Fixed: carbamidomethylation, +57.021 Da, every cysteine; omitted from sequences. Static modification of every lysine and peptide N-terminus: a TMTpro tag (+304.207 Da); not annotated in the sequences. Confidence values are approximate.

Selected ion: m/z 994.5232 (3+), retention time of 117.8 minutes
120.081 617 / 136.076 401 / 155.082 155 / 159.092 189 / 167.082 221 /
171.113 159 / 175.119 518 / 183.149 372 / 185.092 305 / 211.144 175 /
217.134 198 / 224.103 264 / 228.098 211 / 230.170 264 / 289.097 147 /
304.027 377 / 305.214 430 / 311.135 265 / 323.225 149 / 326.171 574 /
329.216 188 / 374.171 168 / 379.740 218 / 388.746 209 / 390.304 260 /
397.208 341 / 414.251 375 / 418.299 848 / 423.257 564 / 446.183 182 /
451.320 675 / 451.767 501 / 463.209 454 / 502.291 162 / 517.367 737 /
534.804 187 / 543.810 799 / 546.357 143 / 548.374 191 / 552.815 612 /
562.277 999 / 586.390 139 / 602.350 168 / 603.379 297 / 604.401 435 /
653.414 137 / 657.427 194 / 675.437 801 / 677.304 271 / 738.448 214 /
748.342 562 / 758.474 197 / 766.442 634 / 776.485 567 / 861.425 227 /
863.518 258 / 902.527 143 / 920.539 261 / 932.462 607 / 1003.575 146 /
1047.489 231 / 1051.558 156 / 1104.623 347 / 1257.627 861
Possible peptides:
* LVSATSGTTVLGAFDPLDAIADVCQR, very strong, 99%
Precursor error: -0.8 ppm
Intensity explained: 58%
Cleavages seen: 16 of 25
Observed mass: 2980.548 Da
Assignments:
120.081 617 "Imm-F" / 136.076 401 "?" / 155.082 155 "?" / 159.092 189 "?" / 167.082 221 "?" /
171.113 159 "internal-LG" / 175.119 518 "y1" / 183.149 372 "internal-PL-CO" / 185.092 305 "?" / 211.144 175 "internal-PL" /
217.134 198 "?" / 224.103 264 "?" / 228.098 211 "?" / 230.170 264 "?" / 289.097 147 "internal-CQ" /
304.027 377 "?" / 305.214 430 "intact tag" / 311.135 265 "?" / 323.225 149 "?" / 326.171 574 "internal-DPL" /
329.216 188 "?" / 374.171 168 "?" / 379.740 218 "?" / 388.746 209 "?" / 390.304 260 "a1" /
397.208 341 "internal-PLDA" / 414.251 375 "?" / 418.299 848 "b1" / 423.257 564 "?" / 446.183 182 "y3-NH3" /
451.320 675 "?" / 451.767 501 "?" / 463.209 454 "y3" / 502.291 162 "?" / 517.367 737 "b2" /
534.804 187 "?" / 543.810 799 "?" / 546.357 143 "?" / 548.374 191 "?" / 552.815 612 "?" /
562.277 999 "y4" / 586.390 139 "b3-H2O" / 602.350 168 "?" / 603.379 297 "?" / 604.401 435 "b3" /
653.414 137 "?" / 657.427 194 "b4-H2O" / 675.437 801 "b4" / 677.304 271 "y5" / 738.448 214 "?" /
748.342 562 "y6" / 758.474 197 "b5-H2O" / 766.442 634 "?" / 776.485 567 "b5" / 861.425 227 "y7" /
863.518 258 "b6" / 902.527 143 "b7-H2O" / 920.539 261 "b7" / 932.462 607 "y8" / 1003.575 146 "b8-H2O" /
1047.489 231 "y9" / 1051.558 156 "?" / 1104.623 347 "b9-H2O" / 1257.627 861 "y11"

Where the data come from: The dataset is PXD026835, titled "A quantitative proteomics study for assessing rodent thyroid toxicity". Origin (species): Rattus norvegicus. Digest: trypsin. Fragmentation was carried out by HCD, with Q Exactive HF as the instrument.